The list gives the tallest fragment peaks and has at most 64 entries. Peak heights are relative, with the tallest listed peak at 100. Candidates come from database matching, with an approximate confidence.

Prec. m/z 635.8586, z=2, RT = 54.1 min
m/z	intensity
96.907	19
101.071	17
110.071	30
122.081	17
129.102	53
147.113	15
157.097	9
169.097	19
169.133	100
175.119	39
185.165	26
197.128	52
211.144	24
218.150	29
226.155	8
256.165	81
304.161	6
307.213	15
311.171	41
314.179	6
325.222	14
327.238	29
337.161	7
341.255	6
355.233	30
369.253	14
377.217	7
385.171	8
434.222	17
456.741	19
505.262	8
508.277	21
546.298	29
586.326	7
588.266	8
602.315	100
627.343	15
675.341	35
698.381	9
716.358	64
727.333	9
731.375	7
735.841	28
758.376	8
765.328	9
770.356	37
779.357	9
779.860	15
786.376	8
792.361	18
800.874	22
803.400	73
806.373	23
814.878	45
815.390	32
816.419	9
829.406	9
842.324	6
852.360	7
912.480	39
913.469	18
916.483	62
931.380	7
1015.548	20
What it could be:
1. VGVVIQEGGKER: 0.99
Chemical formula: C54H95N17O18; Monoisotopic mass: 1269.7041 Da; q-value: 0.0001; Observed mass: 1269.703 Da
Explained peaks:
imm Q 101.071
a2 129.102
b2 157.097
y1 175.119
b3 256.165
y2 304.161
a4 327.238
b4 355.233
y9²⁺ 508.277
y5 546.298
y11²⁺ 586.326
precursor-NH3²⁺ 627.343
y6 675.341
y7-NH3 786.376
y7 803.400
y8 916.483
y9 1015.548

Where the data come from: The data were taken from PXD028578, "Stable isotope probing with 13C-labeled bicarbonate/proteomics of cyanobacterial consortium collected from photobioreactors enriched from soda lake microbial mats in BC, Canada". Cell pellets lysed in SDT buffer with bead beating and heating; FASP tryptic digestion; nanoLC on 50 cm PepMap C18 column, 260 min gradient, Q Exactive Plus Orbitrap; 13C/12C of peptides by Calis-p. The sample: organism: cyanobacterial consortium (Candidatus Phormidium alkaliphilum with heterotrophic bacteria); material: cell pellet; treatment: 13C-bicarbonate (2% 13C); setting: stirred photobioreactor, 16:8 h light:dark. Cleaved with trypsin. Fragment ions were generated by HCD.